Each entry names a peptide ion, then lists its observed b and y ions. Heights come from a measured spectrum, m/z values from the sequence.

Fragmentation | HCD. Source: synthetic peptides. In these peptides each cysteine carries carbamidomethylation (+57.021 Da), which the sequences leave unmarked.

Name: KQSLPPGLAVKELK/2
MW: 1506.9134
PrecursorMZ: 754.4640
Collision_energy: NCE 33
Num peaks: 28
147.113 10 y(1)+
257.161 16 b(2)+
260.197 14 y(2)+
344.193 8 b(3)+
389.239 8 y(3)+
429.276 16 y(8)++
457.277 28 b(4)+
477.803 4 y(9)++
517.334 15 y(4)+
526.329 21 y(10)++
554.330 2 b(5)+
616.403 7 y(5)+
624.869 5 b(12)++
681.411 4 b(13)++
687.440 7 y(6)+
690.417 3 y(13)++
708.404 1 b(7)+
800.524 2 y(7)+
821.488 2 b(8)+
857.545 9 y(8)+
892.525 4 b(9)+
954.598 22 y(9)+
991.594 5 b(10)+
1051.651 100 y(10)+
1119.688 1 b(11)+
1164.735 4 y(11)+
1251.767 13 y(12)+
1379.826 2 y(13)+

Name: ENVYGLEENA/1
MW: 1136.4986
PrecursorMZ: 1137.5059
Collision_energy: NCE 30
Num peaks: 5
204.098 30 y(2)+
244.093 100 b(2)+
343.161 95 b(3)+
563.246 20 b(5)+
676.330 39 b(6)+

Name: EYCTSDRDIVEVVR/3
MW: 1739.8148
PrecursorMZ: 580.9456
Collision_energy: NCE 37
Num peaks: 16
175.119 65 y(1)+
274.187 13 y(2)+
293.113 4 b(2)+
373.256 42 y(3)+
453.144 2 b(3)+
493.293 44 y(8)++
502.298 64 y(4)+
550.807 14 y(9)++
594.323 62 y(10)++
601.367 53 y(5)+
644.846 100 y(11)++
714.451 17 y(6)+
724.862 93 y(12)++
806.393 7 y(13)++
829.478 13 y(7)+
1027.379 2 b(8)+

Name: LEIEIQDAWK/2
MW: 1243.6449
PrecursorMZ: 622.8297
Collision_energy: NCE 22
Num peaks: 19
147.113 7 y(1)+
243.134 100 b(2)+
333.192 6 y(2)+
356.218 18 b(3)+
404.229 4 y(3)+
485.261 17 b(4)+
501.766 41 y(8)++
519.256 10 y(4)+
566.288 4 y(9)++
598.345 8 b(5)+
647.315 25 y(5)+
726.403 3 b(6)+
760.399 30 y(6)+
841.430 2 b(7)+
889.441 47 y(7)+
912.467 3 b(8)+
1002.525 85 y(8)+
1098.547 3 b(9)+
1131.568 7 y(9)+

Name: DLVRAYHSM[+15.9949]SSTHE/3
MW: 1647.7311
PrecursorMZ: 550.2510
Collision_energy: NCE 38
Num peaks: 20
148.060 52 y(1)+
229.118 18 b(2)+
242.648 4 b(4)++
285.119 63 y(2)+
328.187 5 b(3)+
386.167 10 y(3)+
428.227 42 b(7)++
466.182 5 y(8)++
471.743 38 b(8)++
473.199 6 y(4)+
484.288 13 b(4)+
545.261 14 b(9)++
555.325 18 b(5)+
560.231 23 y(5)+
583.233 3 y(10)++
588.777 13 b(10)++
718.388 100 b(6)+
794.299 9 y(7)+
855.447 29 b(7)+
942.479 6 b(8)+